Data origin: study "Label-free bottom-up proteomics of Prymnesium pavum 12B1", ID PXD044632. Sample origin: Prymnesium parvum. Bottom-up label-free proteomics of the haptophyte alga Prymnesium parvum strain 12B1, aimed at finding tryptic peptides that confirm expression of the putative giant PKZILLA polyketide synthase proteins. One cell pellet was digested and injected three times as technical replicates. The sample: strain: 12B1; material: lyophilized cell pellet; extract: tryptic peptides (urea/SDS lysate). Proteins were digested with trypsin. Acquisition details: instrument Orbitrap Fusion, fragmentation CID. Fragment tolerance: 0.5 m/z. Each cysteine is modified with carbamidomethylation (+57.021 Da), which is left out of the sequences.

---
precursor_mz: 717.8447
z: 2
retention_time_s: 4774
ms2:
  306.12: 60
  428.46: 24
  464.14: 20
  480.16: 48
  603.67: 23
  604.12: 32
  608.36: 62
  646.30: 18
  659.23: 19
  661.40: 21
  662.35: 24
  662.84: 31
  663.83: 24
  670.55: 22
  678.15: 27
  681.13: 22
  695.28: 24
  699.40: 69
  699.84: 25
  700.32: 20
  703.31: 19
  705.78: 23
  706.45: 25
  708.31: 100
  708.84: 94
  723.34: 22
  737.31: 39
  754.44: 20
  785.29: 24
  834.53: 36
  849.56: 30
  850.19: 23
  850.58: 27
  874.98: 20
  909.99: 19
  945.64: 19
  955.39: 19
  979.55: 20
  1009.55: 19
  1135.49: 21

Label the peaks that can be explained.
480.16 y4 | 608.36 y5 +Q | 737.31 y6 +E | 850.19 y7 +L | 979.55 y8 +E | 604.12 y10 2+ +LN | 661.40 y11 2+ +D | 955.39 b8 | 1009.55 b9-NH3 | 708.84 precursor-H2O 2+

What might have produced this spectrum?
IDLNELEQAM[Oxidation]SR
P(correct): 0.99

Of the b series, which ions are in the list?
b8.

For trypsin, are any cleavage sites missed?
Missed sites: 0.

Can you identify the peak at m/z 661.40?
Identity of m/z 661.40: y11 2+ - the last 11 residues (DLNELEQAMSR), charge 2+.